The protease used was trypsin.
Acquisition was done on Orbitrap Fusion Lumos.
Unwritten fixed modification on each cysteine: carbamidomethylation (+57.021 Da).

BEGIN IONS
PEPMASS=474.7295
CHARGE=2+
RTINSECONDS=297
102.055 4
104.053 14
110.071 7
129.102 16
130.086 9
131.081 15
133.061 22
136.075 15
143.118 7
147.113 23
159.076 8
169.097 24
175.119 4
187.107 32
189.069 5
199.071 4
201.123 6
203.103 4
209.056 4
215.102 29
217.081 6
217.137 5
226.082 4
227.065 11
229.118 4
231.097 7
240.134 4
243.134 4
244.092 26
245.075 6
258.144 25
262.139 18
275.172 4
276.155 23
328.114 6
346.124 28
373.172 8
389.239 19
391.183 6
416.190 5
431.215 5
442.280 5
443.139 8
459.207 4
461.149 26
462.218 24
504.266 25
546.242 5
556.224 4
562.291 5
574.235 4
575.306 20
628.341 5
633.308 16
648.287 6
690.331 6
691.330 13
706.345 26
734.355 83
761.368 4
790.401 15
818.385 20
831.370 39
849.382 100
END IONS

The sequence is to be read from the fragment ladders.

Neutral precursor mass: 947.444 Da, from m/z 474.7295 at charge 2+.

y ladder from the C-terminus, baseline water + proton = 19.018:
y1 147.113: +128.095 = K
y2 276.155: +129.042 = E
y3 389.239: +113.084 = L/I
y4 504.266: +115.027 = D
y5 633.308: +129.042 = E
y6 734.355: +101.047 = T
y7 849.382: +115.027 = D
From: last y ion; to: whole peptide (MH+); difference: 99.07 = V

VDTEDIEK, calculated mass 947.445 Da, is the peptide that was matched. Note that the steps do not separate L from I.

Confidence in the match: near certain, 99%
Peak identities: y1 +K at 147.113; y2 +E at 276.155; y3 +I at 389.239; y4 +D at 504.266; y5 +E at 633.308; y6 +T at 734.355; y7 +D at 849.382; b2 +VD at 215.102; y1-H2O at 129.102; y1-NH3 at 130.086; y2-H2O at 258.144; y7-H2O at 831.370; y7-H2O^2 at 416.190; a2 at 187.107; int DT-H2O at 199.071; int DI-CO at 201.123; int TE-CO at 203.103; int DT at 217.081; int ED-H2O at 227.065; int DI at 229.118; int TE at 231.097; int IE at 243.134; int ED at 245.075; int DTE-H2O at 328.114; int DTE at 346.124; int TEDI at 459.207; int DTED at 461.149; imm. E at 102.055